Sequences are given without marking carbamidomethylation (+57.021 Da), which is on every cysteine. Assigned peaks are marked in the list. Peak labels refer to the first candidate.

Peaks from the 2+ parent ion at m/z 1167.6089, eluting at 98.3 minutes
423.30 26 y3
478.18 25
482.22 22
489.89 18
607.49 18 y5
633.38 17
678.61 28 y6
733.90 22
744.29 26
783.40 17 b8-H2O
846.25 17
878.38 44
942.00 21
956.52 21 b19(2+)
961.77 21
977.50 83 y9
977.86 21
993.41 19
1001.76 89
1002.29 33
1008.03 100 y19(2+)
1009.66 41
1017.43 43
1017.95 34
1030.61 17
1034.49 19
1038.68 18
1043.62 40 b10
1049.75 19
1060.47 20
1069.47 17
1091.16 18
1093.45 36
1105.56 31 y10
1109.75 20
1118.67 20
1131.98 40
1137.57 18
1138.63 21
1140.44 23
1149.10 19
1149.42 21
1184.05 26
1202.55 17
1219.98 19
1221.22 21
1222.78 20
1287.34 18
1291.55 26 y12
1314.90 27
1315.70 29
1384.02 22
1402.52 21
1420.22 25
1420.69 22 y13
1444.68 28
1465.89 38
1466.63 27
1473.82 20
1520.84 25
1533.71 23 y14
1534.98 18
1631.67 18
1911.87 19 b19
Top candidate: TFAPGDVLIEEGKPSDAALYIK
Certainty: probable
Elemental formula: C107H168N24O34
Calculated mass: 2333.2155 Da
Error: -5.2 ppm
Explained intensity: 26%
Backbone bonds with an ion: 9 of 21
Taxon: Prymnesium parvum
Residues the ladder does not order: T1-A3, P4-L8, E11-G12, P14-D16, A18-L19, Y20-K22

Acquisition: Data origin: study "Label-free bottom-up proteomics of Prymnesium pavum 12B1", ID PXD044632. Organism(s): Prymnesium parvum. Enzyme used for proteolysis: trypsin. Precursors were fragmented using CID; instrument: Orbitrap Fusion. The fragment scans are low resolution (about ±0.5 m/z).